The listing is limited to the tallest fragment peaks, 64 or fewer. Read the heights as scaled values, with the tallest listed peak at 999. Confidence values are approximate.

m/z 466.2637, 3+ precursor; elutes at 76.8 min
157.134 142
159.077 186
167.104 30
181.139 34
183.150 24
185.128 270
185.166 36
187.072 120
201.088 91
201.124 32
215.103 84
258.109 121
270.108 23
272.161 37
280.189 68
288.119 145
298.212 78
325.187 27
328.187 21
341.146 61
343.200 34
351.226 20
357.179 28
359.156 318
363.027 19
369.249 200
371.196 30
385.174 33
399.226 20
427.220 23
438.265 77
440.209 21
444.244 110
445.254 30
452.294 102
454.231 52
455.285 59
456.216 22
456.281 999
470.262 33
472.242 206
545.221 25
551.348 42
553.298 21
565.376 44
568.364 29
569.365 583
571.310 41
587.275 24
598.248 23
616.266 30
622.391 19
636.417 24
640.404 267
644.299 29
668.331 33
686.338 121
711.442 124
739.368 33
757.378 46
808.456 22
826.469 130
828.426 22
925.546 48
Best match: TGEAIVDAALSALR[Label:13C(6)15N(4)]
Certainty: 99%
Calculated mass: 1395.7597 Da
Precursor mass error: +6.8 ppm
Share of listed intensity explained: 83%
Bonds covered: 12 of 13
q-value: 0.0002
Order taken from the database: T1-G2
Ion assignments:
  159.077 b2
  185.128 y1
  187.072 internal GE
  201.088 internal EA
  201.124 internal LS
  215.103 internal VD
  258.109 internal GEA
  270.108 b3-H2O
  272.161 internal ALS
  288.119 b3
  298.212 y2
  328.187 internal IVD
  341.146 b4-H2O
  343.200 internal AALS
  357.179 internal VDAA
  359.156 b4
  369.249 y3
  371.196 internal GEAI
  399.226 internal AIVD
  438.265 y4-H2O
  444.244 a5
  454.231 b5-H2O
  456.281 y4
  472.242 b5
  551.348 y5-H2O
  553.298 b6-H2O
  569.365 y5
  571.310 b6
  622.391 y6-H2O
  640.404 y6
  668.331 b7-H2O
  686.338 b7
  711.442 y7
  739.368 b8-H2O
  757.378 b8
  808.456 y8-H2O
  826.469 y8
  925.546 y9

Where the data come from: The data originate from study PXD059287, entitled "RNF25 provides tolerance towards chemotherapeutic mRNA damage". The sample originates from Homo sapiens. Sample details: strain: HAP1; material: cells; dose: 5 µM; time: 4 hours; extract: diGly (ubiquitin remnant) peptide enrichment. Enzyme used for proteolysis: trypsin. Spectra from Q Exactive Plus, fragmentation method HCD.